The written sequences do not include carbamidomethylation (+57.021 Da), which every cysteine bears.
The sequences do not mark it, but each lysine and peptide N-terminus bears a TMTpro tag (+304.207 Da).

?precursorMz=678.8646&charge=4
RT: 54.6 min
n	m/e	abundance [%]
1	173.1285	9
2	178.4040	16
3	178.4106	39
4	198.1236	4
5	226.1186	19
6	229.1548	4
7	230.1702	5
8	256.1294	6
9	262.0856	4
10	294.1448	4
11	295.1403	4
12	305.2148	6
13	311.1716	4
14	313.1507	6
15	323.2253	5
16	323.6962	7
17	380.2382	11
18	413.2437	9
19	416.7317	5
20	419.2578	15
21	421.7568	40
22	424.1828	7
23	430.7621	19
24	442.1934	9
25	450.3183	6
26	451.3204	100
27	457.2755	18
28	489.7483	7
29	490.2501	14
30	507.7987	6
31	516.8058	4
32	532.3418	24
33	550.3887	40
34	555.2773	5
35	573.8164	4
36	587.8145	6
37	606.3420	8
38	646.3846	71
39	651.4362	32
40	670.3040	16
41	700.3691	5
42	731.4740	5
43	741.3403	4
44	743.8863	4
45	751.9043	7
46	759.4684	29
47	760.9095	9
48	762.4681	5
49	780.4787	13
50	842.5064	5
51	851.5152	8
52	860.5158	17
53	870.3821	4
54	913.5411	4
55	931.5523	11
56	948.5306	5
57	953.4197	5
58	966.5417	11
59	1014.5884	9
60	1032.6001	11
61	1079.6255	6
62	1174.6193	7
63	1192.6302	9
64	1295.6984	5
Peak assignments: 451.3204 y1 +K; 550.3887 y2 +V; 651.4362 y3 +T; 780.4787 y4 +E; 851.5152 y5 +A; 966.5417 y6 +D; 1079.6255 y7 +L; 1295.6984 y9 +SE; 760.9095 y11^2 +PQ; 419.2578 b2 +GG; 532.3418 b3 +I; 646.3846 b4 +N; 759.4684 b5 +L; 860.5158 b6 +T; 931.5523 b7 +A; 1032.6001 b8 +T; 1192.6302 b9 +C; 762.4681 y4-18; 948.5306 y6-18; 751.9043 y11-18^2; 842.5064 b6-18; 913.5411 b7-18; 1014.5884 b8-18; 1174.6193 b9-18; 731.4740 a5; 198.1236 int PQ-28; 226.1186 int PQ; 262.0856 int TC; 295.1403 int PQS-18; 313.1507 int PQS; 442.1934 int PQSE; 555.2773 int PQSEL; 670.3040 int PQSELD; 305.2148 tag ion
Possible identities:
1. GGINLTATCPQSELDAETVK 99%
Modifications: only the fixed ones
Molecular formula: C103[13C]14H196N26[15N]4O40S
Calculated monoisotopic mass: 2711.4297 Da
Precursor error: -0.1 ppm
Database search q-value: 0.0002
Protein's organism: Homo sapiens
Observed mass: 2711.429 Da

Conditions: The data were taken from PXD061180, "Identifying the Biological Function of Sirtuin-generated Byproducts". The origin of the sample is Homo sapiens. Sample conditions: strain: HCT116; material: cell lysate; extract: soluble fraction after 48-58 °C heat gradient; multiplexed treatments: water control, O-acetyl-ADP-ribose, ADP-ribose, nicotinamide, NAD, AMP (1 mM each). Digestion: trypsin. Peptides were fragmented with HCD and the spectra were recorded on Orbitrap Fusion Lumos.